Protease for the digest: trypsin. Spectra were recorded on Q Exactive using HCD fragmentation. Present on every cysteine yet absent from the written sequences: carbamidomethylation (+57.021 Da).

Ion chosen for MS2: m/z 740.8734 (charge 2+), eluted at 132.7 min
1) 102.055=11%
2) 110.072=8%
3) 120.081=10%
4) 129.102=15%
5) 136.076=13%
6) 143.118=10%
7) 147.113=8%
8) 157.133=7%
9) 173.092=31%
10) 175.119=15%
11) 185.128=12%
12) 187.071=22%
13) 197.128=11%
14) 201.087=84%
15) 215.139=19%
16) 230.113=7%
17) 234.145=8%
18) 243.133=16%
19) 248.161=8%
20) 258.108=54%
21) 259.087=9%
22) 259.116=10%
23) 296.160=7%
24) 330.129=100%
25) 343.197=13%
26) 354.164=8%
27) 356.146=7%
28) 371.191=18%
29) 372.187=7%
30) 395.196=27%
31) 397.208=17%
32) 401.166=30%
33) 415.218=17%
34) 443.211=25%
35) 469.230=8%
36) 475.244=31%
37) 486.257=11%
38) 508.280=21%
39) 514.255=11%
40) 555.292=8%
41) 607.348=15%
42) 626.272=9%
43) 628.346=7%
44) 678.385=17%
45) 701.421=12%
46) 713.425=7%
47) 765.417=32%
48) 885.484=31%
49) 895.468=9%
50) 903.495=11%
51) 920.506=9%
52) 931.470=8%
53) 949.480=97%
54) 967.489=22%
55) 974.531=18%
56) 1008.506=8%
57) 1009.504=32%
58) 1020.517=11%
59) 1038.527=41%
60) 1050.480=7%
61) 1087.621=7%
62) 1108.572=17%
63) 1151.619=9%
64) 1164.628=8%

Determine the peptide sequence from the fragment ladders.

The precursor appears at m/z 740.8734 with charge 2+; its neutral mass is 1479.732 Da.

The y series is read from the C-terminus and starts from water plus a proton (19.018):
y1 147.113: +128.095 = K
y2 248.161: +101.048 = T
y3 395.196: +147.035 = M(+15.99)
y4 508.280: +113.084 = L/I
y5 607.348: +99.068 = V
y6 678.385: +71.037 = A
y7 765.417: +87.032 = S
y? 967.489: +202.072 = a mass that would fit A + M, or D + S
y? 1038.527: +71.038 = A
y? 1151.619: +113.092 = L/I
The last y ion falls 329.12 short of MH+, which corresponds to a gap, not read here

b ladder as read from the N-terminus, with a proton (1.007) as the base:
b2 201.087: +200.080 = a mass that would fit A + E
b3 330.129: +129.042 = E
b4 443.211: +113.082 = L/I
b5 514.255: +71.044 = A

What the steps support is [gap 200.080]ELA[gap 202.072]SAVLM(+15.99)TK; they leave the rest open. Read L as L or I.

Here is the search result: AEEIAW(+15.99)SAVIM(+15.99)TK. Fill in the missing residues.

- AE: calculated 200.080, observed 200.080
- W(+15.99): calculated 202.074, observed 202.072
Whole peptide: calculated 1479.728 Da, measured 1479.732.

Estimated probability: 90%
Peak annotations:
| m/z | ion |
|---|---|
| 330.129 | b3 |
| 949.480 | y8-H2O |
| 201.087 | b2 |
| 1038.527 | y9 |
| 765.417 | y7 |
| 475.244 | y8-H2O++ |
| 173.092 | a2 |
| 395.196 | y3 |
| 443.211 | b4 |
| 967.489 | y8 |
| 508.280 | y4 |
| 215.139 | EI-CO internal |
| 974.531 | y9-CH4SO |
| 678.385 | y6 |
| 415.218 | a4 |
| 243.133 | EI internal |
| 129.102 | y1-H2O |
| 607.348 | y5 |
| 701.421 | y7-CH4SO |
| 185.128 | IA internal |
| 514.255 | b5 |
| 102.055 | imm. E |
| 1020.517 | y9-H2O |
| 486.257 | a5 |
| 903.495 | y8-CH4SO |
| 1151.619 | y10 |
| 147.113 | y1 |
| 248.161 | y2 |
| 157.133 | IA-CO internal |
| 1087.621 | y10-CH4SO |